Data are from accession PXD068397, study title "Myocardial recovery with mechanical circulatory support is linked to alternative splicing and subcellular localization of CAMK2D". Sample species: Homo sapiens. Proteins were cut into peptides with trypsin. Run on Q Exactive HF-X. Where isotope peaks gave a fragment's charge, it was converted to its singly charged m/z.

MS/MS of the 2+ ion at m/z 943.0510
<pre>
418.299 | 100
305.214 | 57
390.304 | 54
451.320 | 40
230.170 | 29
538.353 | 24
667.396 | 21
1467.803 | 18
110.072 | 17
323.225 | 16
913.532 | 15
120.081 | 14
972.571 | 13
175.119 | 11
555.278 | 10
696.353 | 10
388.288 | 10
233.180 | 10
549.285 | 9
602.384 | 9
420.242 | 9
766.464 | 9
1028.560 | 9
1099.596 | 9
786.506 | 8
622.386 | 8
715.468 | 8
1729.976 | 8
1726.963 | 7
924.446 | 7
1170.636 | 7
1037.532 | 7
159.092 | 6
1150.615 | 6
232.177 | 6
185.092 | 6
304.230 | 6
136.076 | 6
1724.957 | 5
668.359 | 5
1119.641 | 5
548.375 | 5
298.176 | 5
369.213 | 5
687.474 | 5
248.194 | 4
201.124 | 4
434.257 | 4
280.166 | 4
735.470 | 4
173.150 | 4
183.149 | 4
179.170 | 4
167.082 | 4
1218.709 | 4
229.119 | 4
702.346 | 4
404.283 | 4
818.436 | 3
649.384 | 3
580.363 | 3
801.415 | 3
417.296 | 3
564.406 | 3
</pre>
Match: (+304.21)-LPSLAADFVESK(+304.21)
Conf.: secure, 99%
Calculated monoisotopic mass: 1884.0854 Da
Error: +1.1 ppm
Backbone bonds with an ion: 10 of 11
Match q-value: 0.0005
Source protein: Albumin (ALB, P02768)
Measured neutral mass: 1884.087 Da
Termini: one end was not made by the enzyme
What each peak is: 418.299 b1 | 305.214 cleaved tag | 390.304 a1 | 451.320 y1 | 538.353 y2 | 667.396 y3 | 1467.803 y11 | 913.532 y5 | 120.081 imm F | 972.571 b7 | 555.278 internal-PSLAAD | 602.384 b3 | 766.464 y4 | 1028.560 y6 | 1099.596 y7 | 786.506 b5 | 715.468 b4 | 1170.636 y8 | 185.092 internal-PS | 1119.641 b8 | 298.176 internal-PSL | 369.213 internal-PSLA | 687.474 a4 | 201.124 internal-SL | 280.166 internal-PSL-18 | 167.082 internal-PS-18 | 1218.709 b9 | 229.119 internal-VE | 649.384 y3-18